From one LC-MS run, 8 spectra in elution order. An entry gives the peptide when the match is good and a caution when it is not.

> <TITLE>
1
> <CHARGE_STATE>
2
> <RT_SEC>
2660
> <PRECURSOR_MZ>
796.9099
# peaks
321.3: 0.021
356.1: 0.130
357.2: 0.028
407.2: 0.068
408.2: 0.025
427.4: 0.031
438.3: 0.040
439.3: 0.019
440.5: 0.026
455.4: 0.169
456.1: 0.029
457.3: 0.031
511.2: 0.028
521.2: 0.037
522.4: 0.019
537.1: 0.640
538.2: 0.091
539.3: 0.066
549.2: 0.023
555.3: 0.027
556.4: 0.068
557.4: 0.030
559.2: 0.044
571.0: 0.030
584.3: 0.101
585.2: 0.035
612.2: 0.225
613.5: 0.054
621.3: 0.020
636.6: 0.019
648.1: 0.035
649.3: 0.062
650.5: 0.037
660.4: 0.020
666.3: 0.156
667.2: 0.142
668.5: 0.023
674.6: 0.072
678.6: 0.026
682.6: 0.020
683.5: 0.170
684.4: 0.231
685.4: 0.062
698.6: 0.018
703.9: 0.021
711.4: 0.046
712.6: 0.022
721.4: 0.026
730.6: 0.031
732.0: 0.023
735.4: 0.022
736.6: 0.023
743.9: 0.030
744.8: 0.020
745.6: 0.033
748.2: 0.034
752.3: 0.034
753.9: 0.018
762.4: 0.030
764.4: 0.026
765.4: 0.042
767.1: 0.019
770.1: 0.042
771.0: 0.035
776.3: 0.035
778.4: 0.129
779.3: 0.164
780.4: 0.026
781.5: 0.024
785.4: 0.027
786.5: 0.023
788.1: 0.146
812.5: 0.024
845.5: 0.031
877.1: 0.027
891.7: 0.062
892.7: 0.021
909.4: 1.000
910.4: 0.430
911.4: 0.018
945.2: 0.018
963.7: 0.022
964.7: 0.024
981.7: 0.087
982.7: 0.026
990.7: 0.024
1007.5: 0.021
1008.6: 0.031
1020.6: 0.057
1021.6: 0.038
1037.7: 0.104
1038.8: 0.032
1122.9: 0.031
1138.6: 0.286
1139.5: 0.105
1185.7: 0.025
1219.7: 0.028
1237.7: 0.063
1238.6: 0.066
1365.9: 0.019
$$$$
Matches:
- NLQVTQPTVGM[Oxidation]NFK - 0.99
PTMs: oxidation on M11 | Precursor error: +1.5 ppm | Observed mass: 1591.805 Da
Peak identities: 356.1 b3, 357.2 b3 M+1, 427.4 a4, 438.3 b4-NH3, 455.4 b4, 537.1 y4-H2O, 538.2 y4-H2O M+1, 555.3 y4, 556.4 b5, 557.4 b5 M+1, 612.2 y5, 666.3 b6-H2O, 683.5 y12^2, 684.4 b6, 685.4 b6 M+1, 711.4 y6, 764.4 b7-NH3, 788.1 precursor-H2O^2, 812.5 y7, 909.4 y8, 910.4 y8 M+1, 963.7 b9-H2O, 981.7 b9, 982.7 b9 M+1, 1037.7 y9, 1138.6 y10, 1139.5 y10 M+1, 1185.7 b11, 1219.7 y11-H2O, 1237.7 y11

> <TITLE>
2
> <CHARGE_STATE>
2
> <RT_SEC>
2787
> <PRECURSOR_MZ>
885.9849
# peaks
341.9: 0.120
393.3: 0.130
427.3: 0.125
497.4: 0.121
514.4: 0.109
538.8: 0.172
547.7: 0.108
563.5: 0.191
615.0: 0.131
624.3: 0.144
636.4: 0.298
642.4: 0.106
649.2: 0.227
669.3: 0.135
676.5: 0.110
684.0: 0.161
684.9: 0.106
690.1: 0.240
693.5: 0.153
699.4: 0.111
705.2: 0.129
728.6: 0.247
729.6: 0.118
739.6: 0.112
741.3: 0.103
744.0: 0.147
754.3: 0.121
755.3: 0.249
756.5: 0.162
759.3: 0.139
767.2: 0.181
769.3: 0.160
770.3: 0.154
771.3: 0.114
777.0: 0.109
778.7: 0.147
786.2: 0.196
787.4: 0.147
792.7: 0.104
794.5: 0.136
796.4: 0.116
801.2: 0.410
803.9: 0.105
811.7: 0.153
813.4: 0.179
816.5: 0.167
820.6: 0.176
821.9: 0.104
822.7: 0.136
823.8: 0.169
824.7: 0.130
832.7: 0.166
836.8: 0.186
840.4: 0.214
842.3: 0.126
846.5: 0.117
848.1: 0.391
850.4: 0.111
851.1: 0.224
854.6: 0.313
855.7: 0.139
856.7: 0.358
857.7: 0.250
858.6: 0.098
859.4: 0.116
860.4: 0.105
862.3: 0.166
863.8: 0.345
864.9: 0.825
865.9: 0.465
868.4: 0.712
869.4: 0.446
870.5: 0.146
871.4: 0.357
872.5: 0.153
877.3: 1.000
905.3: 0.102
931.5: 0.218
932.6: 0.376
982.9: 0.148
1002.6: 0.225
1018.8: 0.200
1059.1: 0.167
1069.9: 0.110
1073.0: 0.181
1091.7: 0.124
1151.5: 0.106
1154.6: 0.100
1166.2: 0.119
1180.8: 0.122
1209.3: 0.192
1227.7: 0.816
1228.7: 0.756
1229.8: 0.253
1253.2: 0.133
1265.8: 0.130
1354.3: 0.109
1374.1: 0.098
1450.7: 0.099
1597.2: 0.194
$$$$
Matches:
- SQTARPQAPATVGLAFR - 0.99
PTMs: none | Precursor error: +0.9 ppm | Observed mass: 1769.955 Da
Peak identities: 393.3 y3, 624.3 b6-NH3, 769.3 b7, 778.7 y15^2, 840.4 b8, 877.3 precursor-H2O^2, 931.5 y9, 1002.6 y10, 1227.7 y12, 1228.7 y12 M+1, 1265.8 b13

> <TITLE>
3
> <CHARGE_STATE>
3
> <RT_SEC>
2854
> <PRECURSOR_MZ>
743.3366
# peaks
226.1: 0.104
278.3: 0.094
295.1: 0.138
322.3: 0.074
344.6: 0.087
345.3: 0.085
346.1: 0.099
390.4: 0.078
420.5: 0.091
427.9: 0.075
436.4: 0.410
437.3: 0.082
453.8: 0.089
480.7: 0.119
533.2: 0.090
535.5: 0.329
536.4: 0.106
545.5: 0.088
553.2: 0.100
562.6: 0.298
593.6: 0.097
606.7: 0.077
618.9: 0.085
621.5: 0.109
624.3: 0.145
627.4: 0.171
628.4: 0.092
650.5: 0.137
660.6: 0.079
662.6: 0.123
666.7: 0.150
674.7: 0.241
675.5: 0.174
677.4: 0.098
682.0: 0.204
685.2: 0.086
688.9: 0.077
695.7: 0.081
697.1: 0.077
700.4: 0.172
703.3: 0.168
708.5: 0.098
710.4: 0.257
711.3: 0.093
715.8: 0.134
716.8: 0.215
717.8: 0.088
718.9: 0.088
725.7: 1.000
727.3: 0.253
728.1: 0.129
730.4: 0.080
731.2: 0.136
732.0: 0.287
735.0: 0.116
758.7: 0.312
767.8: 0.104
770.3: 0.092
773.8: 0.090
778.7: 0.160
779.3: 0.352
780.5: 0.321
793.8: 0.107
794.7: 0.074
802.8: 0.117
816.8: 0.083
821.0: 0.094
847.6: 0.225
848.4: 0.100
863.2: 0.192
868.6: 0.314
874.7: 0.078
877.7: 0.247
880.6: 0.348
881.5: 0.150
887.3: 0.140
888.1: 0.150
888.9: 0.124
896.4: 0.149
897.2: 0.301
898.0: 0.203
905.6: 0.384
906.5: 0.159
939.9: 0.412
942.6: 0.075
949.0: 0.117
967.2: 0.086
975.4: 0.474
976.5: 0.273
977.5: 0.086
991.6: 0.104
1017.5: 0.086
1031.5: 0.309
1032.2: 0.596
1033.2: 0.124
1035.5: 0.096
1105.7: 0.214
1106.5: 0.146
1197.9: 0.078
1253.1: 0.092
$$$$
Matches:
- AM[Oxidation]LSGPGQFAENETN[Deamidated]EVNFR - 0.60
- AM[Oxidation]LSGPGQFAENETNEVN[Deamidated]FR - 0.30
- AMLSGP[Oxidation]GQFAENETN[Deamidated]EVNFR - 0.05
Observed mass: 2226.988 Da
Peak identities for the leading candidate: 322.3 y2, 390.4 y6^2, 436.4 y3, 437.3 y3 M+1, 535.5 y4, 536.4 y4 M+1, 662.6 y11^2, 725.7 b14^2, 758.7 b8, 779.3 y6, 847.6 b16^2, 880.6 y7, 881.5 y7 M+1, 897.2 b17^2, 905.6 b9 or y16^2, 949.0 y17^2, 991.6 y8-H2O, 1105.7 b11, 1106.5 b11 M+1

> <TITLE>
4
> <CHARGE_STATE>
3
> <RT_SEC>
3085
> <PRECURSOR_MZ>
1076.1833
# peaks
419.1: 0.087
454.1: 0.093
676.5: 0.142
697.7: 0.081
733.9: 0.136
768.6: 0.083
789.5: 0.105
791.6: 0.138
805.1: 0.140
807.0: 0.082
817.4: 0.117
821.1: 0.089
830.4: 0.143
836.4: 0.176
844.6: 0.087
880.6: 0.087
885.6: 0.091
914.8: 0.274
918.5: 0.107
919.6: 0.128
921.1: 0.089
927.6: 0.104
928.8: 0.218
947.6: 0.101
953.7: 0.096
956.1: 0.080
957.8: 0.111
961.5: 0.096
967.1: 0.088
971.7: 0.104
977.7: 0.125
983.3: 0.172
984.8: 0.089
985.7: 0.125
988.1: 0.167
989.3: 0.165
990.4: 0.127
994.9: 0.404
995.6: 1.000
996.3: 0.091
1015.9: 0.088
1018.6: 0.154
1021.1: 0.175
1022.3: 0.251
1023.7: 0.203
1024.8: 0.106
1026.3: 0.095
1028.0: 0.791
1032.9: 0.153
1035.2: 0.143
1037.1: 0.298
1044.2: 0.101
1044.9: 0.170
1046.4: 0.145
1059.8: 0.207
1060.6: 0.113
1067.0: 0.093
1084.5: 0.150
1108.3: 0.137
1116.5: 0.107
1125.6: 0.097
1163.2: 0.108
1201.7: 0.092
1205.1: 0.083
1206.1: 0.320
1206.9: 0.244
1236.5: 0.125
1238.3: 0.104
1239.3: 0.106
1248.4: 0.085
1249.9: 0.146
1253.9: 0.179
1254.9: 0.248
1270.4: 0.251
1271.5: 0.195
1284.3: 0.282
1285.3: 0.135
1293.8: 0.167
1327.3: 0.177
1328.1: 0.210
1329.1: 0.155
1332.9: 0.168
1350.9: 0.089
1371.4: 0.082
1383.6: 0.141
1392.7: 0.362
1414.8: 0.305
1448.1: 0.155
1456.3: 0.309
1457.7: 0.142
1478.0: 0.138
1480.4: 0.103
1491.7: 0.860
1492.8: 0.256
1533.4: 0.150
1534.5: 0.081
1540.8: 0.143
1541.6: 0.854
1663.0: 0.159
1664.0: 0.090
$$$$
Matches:
- RIEPFSSPPELPDVM[Oxidation]KPQDSGGSANEQAVQ - 0.40
Observed mass: 3225.528 Da
Peak identities: 817.4 b7, 994.9 b28^3, 1028.0 b29^3, 1032.9 b18^2, 1044.2 y20^2, 1270.4 b24^2, 1327.3 b25^2, 1350.9 b12, 1414.8 y27^2, 1540.8 b29^2

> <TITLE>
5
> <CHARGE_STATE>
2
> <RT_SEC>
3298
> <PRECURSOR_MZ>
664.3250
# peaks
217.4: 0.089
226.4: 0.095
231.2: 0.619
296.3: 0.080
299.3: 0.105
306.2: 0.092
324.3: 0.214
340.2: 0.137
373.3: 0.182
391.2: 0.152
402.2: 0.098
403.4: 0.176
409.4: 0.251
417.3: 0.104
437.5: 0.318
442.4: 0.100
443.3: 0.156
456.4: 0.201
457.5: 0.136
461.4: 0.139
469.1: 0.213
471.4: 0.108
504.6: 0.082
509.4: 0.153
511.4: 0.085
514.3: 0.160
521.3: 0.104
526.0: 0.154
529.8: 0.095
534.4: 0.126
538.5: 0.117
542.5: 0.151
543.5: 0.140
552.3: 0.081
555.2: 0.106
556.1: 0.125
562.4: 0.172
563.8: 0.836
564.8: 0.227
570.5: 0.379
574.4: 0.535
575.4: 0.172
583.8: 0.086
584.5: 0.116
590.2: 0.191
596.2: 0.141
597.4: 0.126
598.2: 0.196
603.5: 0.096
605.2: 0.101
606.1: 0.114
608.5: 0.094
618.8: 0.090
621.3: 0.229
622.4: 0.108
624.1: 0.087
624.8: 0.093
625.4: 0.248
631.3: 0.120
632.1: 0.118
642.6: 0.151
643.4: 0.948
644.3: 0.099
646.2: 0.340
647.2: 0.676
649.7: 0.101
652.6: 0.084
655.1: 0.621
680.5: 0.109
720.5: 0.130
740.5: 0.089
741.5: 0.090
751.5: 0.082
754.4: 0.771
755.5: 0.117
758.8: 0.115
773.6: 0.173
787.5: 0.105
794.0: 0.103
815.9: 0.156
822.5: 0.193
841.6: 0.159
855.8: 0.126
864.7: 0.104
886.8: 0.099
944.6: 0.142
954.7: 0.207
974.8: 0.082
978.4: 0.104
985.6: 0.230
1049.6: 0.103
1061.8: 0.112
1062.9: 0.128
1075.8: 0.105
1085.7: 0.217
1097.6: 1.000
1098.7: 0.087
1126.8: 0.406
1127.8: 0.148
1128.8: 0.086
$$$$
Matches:
- IEPFSSPPELPD - 0.99
PTMs: none | Precursor error: +0.8 ppm | Observed mass: 1326.635 Da
Peak identities: 231.2 y2, 340.2 b3, 570.5 y5, 574.4 b5, 575.4 b5 M+1, 643.4 b6-H2O, 644.3 b6-H2O M+1, 655.1 precursor-H2O^2, 740.5 b7-H2O, 754.4 y7, 755.5 y7 M+1, 841.6 y8, 1085.7 y10, 1097.6 b10, 1098.7 b10 M+1

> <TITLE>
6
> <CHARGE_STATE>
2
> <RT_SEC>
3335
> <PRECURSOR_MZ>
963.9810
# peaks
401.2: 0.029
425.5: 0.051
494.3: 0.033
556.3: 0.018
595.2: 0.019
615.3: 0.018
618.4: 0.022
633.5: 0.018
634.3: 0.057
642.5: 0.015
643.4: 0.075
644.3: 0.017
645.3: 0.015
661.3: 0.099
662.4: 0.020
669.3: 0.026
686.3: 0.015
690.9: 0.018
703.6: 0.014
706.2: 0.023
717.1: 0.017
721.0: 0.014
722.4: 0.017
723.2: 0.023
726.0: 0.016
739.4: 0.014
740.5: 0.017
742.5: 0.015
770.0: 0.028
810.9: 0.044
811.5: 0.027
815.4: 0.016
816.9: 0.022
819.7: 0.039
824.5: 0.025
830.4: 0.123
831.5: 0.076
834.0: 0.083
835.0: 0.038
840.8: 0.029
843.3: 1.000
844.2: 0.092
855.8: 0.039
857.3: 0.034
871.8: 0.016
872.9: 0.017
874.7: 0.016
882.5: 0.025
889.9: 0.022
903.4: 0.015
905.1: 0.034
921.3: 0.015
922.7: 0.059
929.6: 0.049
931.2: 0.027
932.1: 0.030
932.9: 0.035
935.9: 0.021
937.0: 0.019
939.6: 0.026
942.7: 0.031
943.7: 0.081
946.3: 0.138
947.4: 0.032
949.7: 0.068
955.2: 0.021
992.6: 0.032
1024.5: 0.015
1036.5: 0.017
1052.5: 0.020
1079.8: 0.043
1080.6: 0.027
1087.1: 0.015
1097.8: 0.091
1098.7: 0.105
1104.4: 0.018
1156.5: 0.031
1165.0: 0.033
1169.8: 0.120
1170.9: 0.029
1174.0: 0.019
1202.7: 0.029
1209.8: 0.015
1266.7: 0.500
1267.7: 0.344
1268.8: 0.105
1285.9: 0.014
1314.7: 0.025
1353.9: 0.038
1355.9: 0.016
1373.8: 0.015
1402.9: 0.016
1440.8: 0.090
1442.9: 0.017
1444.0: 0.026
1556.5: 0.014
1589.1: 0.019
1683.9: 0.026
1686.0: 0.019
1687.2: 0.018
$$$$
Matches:
- IEPFSSPPELPDVM[Oxidation]KPQ - 0.98
PTMs: oxidation on M14 | Precursor error: +1.5 ppm | Observed mass: 1925.947 Da
Peak identities: 618.4 y5, 643.4 b6-H2O, 644.3 b6-H2O M+1, 661.3 b6, 662.4 b6 M+1, 830.4 y7, 831.5 y7 M+1, 843.3 y15^2, 943.7 y8, 955.2 precursor-H2O^2, 1079.8 b10-H2O, 1080.6 b10-H2O M+1, 1097.8 b10, 1169.8 y10, 1170.9 y10 M+1, 1266.7 y11, 1267.7 y11 M+1, 1353.9 y12, 1440.8 y13, 1683.9 b15

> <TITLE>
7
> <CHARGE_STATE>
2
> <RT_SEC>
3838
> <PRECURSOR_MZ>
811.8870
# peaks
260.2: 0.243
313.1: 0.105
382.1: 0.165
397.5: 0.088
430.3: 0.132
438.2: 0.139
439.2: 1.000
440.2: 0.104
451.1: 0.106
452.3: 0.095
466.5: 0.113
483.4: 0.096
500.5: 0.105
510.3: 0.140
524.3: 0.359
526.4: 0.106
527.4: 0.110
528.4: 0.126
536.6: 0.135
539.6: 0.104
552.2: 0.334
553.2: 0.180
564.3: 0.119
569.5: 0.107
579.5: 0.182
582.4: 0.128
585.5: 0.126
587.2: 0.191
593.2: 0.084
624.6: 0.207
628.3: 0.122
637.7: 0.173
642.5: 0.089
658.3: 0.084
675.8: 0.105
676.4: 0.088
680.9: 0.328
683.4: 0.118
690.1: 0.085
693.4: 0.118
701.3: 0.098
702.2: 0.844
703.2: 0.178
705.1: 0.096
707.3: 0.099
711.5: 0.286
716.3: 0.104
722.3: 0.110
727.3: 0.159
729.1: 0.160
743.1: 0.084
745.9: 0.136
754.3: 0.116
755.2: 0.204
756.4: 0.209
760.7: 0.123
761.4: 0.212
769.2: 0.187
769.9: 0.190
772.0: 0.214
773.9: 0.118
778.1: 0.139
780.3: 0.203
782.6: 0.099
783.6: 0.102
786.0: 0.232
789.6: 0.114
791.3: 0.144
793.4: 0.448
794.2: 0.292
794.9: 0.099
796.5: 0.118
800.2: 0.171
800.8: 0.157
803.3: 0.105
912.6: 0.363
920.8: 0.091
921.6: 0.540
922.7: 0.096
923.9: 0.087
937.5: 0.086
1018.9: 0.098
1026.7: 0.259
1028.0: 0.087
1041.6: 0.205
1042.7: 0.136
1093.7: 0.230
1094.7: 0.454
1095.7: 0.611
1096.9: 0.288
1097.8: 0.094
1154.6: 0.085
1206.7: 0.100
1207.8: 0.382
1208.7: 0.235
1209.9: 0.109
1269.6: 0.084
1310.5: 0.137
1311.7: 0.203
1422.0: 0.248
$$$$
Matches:
- EPELLEPIPYEFM[Oxidation] - 0.75
Observed mass: 1621.759 Da
Peak identities: 313.1 y2, 582.4 b5, 702.2 y5, 703.2 y5 M+1, 711.5 b6, 803.3 precursor-H2O^2, 912.6 y7, 921.6 b8, 922.7 b8 M+1, 1041.6 y8, 1042.7 y8 M+1, 1154.6 y9

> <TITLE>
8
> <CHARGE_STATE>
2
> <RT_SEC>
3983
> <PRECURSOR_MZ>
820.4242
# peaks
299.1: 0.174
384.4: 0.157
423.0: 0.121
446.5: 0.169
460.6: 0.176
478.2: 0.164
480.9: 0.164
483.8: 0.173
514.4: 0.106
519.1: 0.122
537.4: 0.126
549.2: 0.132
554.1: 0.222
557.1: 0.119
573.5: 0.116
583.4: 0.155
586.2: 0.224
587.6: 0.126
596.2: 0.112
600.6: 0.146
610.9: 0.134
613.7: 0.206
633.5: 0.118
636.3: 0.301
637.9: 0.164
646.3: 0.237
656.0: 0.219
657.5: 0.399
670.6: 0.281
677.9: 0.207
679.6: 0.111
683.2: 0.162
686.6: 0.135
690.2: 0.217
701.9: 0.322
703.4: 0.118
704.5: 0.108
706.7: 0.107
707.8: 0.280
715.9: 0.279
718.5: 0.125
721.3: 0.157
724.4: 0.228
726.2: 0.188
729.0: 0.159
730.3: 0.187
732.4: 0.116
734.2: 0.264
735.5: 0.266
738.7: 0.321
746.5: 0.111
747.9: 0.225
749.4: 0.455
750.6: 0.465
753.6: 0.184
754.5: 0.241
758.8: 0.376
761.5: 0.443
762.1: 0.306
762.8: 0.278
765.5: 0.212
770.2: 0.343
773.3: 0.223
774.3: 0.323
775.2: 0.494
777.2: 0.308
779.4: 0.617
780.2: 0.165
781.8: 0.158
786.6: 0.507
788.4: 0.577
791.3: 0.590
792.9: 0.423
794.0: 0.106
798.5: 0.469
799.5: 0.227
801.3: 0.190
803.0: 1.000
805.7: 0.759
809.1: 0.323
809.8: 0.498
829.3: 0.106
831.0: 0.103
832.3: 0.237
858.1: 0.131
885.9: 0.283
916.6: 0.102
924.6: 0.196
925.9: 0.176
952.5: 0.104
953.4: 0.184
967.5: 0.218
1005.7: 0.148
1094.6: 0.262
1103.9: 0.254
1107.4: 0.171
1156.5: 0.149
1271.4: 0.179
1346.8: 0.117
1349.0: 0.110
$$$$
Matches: unassigned
Observed mass: 1638.834 Da

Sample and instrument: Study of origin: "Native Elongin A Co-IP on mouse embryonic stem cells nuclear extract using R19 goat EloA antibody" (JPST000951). Material from Mus musculus was analysed. Experimental condition: strain: embryonic stem cells; material: nuclear extract; genotype: wild type; treatment: anti-Elongin A antibody pull-down; extract: co-immunoprecipitation, in-gel trypsin digest. Enzymatic digestion was performed using trypsin. Run on LTQ Orbitrap Velos, fragmented with CID. Expect fragment mass errors of up to 0.5 m/z.